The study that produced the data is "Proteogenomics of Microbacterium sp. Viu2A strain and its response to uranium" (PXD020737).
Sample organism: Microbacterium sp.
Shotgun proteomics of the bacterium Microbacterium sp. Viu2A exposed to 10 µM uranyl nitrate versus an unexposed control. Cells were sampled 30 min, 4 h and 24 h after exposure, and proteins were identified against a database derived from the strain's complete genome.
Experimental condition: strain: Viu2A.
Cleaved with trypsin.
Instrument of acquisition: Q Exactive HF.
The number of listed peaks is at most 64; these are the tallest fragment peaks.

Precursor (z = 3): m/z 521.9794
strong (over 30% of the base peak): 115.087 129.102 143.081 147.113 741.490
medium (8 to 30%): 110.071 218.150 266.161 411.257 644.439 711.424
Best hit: AATEHKGKPTVILAK, strong, 90%
Chemical formula: C70H122N20O20; Monoisotopic mass: 1562.9144 Da; Precursor mass error: +1.2 ppm; Intensity explained: 96%; Cleavages seen: 5 of 14; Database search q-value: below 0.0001; Residues whose order the peaks leave open: T3-K8, T10-L13
Peak annotations: 110.071: imm(H), 115.087: a2, 129.102: y1-H2O, 143.081: b2, 147.113: y1, 218.150: y2, 266.161: int(HK), 644.439: y6, 711.424: y13^2, 741.490: y7